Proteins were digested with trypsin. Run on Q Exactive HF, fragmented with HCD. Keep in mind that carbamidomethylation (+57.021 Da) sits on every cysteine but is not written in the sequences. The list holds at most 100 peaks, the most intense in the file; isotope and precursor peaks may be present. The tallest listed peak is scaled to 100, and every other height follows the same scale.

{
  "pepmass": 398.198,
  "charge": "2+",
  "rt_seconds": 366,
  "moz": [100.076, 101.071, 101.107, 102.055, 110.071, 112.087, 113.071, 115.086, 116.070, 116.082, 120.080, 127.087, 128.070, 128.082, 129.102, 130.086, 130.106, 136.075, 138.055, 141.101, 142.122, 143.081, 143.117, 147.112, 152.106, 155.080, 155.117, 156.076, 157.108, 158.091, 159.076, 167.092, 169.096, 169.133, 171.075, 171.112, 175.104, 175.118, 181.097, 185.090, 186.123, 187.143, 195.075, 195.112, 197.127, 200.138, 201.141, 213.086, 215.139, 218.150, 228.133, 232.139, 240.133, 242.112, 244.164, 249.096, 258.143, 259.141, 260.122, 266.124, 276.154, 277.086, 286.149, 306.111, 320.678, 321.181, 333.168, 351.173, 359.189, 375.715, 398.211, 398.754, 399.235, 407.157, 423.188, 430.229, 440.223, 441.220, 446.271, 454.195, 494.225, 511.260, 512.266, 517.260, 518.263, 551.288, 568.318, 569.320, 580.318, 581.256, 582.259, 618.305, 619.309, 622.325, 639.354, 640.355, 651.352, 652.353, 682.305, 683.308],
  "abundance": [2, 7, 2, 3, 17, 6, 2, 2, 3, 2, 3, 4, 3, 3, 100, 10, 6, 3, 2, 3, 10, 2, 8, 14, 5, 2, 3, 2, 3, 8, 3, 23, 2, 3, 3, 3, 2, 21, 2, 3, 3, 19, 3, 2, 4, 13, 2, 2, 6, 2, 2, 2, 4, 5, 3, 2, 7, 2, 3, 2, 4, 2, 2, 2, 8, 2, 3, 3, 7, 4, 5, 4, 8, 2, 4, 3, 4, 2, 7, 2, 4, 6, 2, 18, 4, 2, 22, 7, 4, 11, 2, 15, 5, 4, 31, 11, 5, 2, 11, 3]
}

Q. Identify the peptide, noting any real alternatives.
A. ITSAM(+15.99)EK
Match confidence: 99%

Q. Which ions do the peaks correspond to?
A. imm. K = 101.107, imm. E = 102.055, y(1)-H2O = 129.102, y(1)-NH3 = 130.086, y(1)-H2O iso1 = 130.106, y(1) = 147.112, a(2) = 187.143, b(2)-H2O = 197.127, b(2) = 215.139, y(2)-H2O = 258.143, y(2) = 276.154, y(3)-CH4SO = 359.189, y(3) = 423.188, y(4)-CH4SO = 430.229, y(4) = 494.225, y(5)-CH4SO = 517.260, y(5)-CH4SO iso1 = 518.263, y(5) = 581.256, y(5) iso1 = 582.259, y(6)-CH4SO = 618.305, y(6)-CH4SO iso1 = 619.309, y(6) = 682.305, y(6) iso1 = 683.308

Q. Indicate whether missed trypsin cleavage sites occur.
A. There are none.

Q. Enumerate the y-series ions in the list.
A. y1, y2, y3, y4, y5 and y6.

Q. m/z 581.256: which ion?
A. m/z: 581.256 | Ion: y(5) | Description: the last 5 residues (SAMEK), charge 1+

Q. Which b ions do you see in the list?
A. b2.